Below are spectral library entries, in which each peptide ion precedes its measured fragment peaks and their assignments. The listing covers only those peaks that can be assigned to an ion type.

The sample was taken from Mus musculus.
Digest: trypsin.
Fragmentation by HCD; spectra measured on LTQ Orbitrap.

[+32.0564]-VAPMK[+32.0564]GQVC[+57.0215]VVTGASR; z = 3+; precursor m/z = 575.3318
141.102/2 "internal AP-CO"
169.097/2 "internal AP"
175.119/3 "y1"
203.170/1 "b2"
245.125/2 "y2-NH3"
389.253/1 "internal PMK[+32.0564]"
390.210/2 "y4"
460.290/6 "internal APMK[+32.0564]"
474.231/1 "y5-NH3"
491.258/5 "y5"
590.327/5 "y6"
647.367/9 "y12++"
673.399/2 "internal PMK[+32.0564]GQV"
689.395/3 "y7"
712.887/4 "y13++"
752.408/1 "y14-H2O++"
752.906/2 "y14-NH3++"
761.414/33 "y14++"
787.926/5 "y15-H2O++"
788.424/6 "y15-NH3++"
796.933/100 "y15++"
849.426/8 "y8"
948.496/5 "y9"
1076.554/3 "y10"
1133.576/17 "y11"
1293.729/4 "y12"
1424.765/3 "y13"
Estimated confidence: 0.90